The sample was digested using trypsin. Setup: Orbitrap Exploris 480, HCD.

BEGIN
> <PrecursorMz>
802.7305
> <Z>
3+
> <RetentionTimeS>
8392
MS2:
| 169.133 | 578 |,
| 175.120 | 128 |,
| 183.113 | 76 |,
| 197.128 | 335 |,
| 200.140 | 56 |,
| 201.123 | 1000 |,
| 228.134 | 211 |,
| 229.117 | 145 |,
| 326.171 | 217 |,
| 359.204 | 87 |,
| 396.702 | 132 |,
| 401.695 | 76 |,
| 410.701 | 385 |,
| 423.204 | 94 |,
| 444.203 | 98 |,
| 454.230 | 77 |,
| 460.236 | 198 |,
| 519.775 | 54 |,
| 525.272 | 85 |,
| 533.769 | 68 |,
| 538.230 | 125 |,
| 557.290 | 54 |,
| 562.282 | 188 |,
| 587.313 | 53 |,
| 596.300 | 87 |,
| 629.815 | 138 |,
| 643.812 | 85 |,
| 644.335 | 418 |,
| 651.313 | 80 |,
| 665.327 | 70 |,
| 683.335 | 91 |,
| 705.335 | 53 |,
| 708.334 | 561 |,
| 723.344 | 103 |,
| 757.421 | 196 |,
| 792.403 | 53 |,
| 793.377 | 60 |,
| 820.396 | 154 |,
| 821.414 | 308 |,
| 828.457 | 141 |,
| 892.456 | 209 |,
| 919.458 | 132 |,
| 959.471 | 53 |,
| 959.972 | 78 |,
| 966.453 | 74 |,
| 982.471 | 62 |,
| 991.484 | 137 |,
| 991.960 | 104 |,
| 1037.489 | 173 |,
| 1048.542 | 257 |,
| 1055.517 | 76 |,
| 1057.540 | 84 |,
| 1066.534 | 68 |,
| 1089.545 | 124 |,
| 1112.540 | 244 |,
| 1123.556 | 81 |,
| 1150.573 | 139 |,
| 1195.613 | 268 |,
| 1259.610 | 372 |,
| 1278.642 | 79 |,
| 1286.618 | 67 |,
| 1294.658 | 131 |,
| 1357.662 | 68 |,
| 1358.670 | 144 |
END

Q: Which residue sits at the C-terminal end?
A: R, arginine.

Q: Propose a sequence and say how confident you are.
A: DIPVEQAASHVFGYAIGLDM[Oxidation]TR [99%]

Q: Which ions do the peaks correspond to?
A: internal-PV-28 169.133, y(1) 175.120, internal-PV 197.128, a(2) 201.123, b(2) 229.117, b(3) 326.171, y(3)-64 359.204, y(3) 423.204, internal-PVEQ 454.230, y(4) 538.230, y(5)-64 587.313, internal-PVEQAA 596.300, y(6)-64 644.335, y(5) 651.313, b(6)-17 665.327, y(6) 708.334, y(7)-64 757.421, b(15)^2+ 793.377, y(7) 821.414, y(8)-64 828.457, y(8) 892.456, y(18)-64^2+ 959.471, y(18)-64^2+ M+1 959.972, y(18)-18^2+ 982.471, y(18)^2+ 991.484, y(9)-18 1037.489, y(10)-64 1048.542, y(9) 1055.517, y(20)-64^2+ 1057.540, y(20)^2+ 1089.545, y(10) 1112.540, y(11)-64 1195.613, y(11) 1259.610, b(12) 1294.658, y(12) 1358.670

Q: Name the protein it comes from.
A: Probable 2-keto-4-pentenoate hydratase / 2-oxohepta-3-ene-1,7-dioic acid hydratase (Catechol pathway) oxidoreductase protein (Rmet_0279, Q1LRR1), residues 130 to 151.